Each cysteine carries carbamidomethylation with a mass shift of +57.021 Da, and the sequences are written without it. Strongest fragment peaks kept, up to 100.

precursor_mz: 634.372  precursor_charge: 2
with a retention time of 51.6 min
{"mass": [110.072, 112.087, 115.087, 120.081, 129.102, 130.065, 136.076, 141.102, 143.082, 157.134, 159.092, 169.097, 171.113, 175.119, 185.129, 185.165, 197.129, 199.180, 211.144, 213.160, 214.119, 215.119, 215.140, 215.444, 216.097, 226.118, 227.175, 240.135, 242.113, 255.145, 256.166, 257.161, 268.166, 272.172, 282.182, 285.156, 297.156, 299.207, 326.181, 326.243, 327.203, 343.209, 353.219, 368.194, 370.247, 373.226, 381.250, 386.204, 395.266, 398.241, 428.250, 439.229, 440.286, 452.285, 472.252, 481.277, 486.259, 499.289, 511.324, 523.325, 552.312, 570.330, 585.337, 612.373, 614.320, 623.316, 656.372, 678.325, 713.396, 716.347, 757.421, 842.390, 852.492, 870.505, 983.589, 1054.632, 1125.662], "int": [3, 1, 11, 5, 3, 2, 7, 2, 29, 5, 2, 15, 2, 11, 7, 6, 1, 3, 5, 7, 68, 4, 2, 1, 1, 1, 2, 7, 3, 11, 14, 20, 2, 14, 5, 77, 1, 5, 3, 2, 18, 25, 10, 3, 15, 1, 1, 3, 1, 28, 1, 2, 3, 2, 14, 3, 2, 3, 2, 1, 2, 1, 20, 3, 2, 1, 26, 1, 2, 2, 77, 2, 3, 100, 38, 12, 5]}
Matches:
1. AAAAIITALEAPR | 0.99
Molecular formula: C56H98N16O17
Monoisotopic mass: 1266.7296 Da
Explained intensity: 84%
Bond coverage: 11 of 12
Species: Frankia alni
Order not shown by the fragments: none
Ions assigned: y_8 (870.505) | y_7 (757.421) | b_4 (285.156) | b_3 (214.119) | y_9 (983.589) | b_2 (143.082) | b_5 (398.241) | y_6 (656.372) | y_3 (343.209) | y_5 (585.337) | a_4 (257.161) | internal AAAI (327.203) | internal AP (169.097) | a_5 (370.247) | internal AAI (256.166) | y_4 (472.252) | y_2 (272.172) | y_10 (1054.632) | y_1 (175.119) | y_2-NH3 (255.145) | a_2 (115.087) | internal AI (185.129) | y_11 (1125.662) | internal AI-CO (157.134) | y_8-H2O (852.492) | internal II-CO (199.180) | y_3-NH3 (326.181) | b_7 (612.373) | internal II (227.175) | internal IT (215.140) | b_6 (511.324) | internal AP-CO (141.102) | Imm-R-NH3 (112.087) | internal IT-H2O (197.129)

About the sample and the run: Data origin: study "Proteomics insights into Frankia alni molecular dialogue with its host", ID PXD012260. The sample was prepared from Frankia alni ACN14a. Experimental condition: strain: ACN14a. The digesting enzyme was trypsin. Mass spectrometer used: Q Exactive.